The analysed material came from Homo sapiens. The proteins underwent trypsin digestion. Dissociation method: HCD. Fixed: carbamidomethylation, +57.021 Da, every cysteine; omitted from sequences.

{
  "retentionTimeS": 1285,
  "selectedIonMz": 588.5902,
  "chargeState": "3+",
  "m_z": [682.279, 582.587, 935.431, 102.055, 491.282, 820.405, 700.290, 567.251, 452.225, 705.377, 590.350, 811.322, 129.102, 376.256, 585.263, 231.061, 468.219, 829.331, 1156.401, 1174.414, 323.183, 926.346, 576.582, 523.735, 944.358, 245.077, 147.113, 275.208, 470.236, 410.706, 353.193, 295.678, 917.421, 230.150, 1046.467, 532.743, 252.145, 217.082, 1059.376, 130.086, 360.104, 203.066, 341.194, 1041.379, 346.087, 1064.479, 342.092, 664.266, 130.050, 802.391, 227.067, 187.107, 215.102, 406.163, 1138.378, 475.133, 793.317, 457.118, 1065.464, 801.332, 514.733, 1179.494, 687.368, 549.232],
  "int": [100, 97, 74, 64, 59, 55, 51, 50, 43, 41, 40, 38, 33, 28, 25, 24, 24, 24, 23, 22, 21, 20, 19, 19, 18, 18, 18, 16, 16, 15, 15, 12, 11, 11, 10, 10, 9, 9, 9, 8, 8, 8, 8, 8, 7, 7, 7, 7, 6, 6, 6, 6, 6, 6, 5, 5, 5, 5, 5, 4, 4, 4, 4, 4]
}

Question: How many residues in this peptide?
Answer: 15 residues in total.

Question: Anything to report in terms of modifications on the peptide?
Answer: Yes. The peptide carries the following: acetylation on the N-terminus.

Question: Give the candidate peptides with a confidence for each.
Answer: [Acetyl]-RAAEDDEDDDVDTKK - confident, 99%

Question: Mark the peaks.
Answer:
* 102.055 = imm. E
* 129.102 = y1-18
* 130.086 = y1-17
* 147.113 = y1
* 187.107 = internal-DV-28
* 203.066 = internal-DD-28
* 215.102 = internal-DV
* 217.082 = internal-DT
* 227.067 = internal-ED-18
* 230.150 = internal-TK
* 231.061 = internal-DD
* 245.077 = internal-ED
* 252.145 = b2-18
* 275.208 = y2
* 295.678 = y5^2
* 323.183 = b3-18
* 341.194 = b3
* 342.092 = internal-EDD-18
* 346.087 = internal-DDD
* 353.193 = y6^2
* 360.104 = internal-EDD
* 376.256 = y3
* 406.163 = b7-18^2
* 410.706 = y7^2
* 452.225 = b4-18
* 468.219 = y8^2
* 470.236 = b4
* 475.133 = internal-DDED
* 491.282 = y4
* 523.735 = y9-18^2
* 532.743 = y9^2
* 567.251 = b5-18
* 582.587 = prec-18^3
* 585.263 = b5
* 590.350 = y5
* 682.279 = b6-18
* 687.368 = y6-18
* 700.290 = b6
* 705.377 = y6
* 801.332 = a7
* 802.391 = y7-18
* 811.322 = b7-18
* 820.405 = y7
* 829.331 = b7
* 917.421 = y8-18
* 926.346 = b8-18
* 935.431 = y8
* 944.358 = b8
* 1041.379 = b9-18
* 1046.467 = y9-18
* 1064.479 = y9
* 1156.401 = b10-18
* 1174.414 = b10
* 1179.494 = y10

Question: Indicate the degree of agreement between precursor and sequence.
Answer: Using the theoretical m/z of 588.5904, one obtains an error of -0.3 ppm.

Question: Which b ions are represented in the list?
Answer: b3, b4, b5, b6, b7, b8 and b10.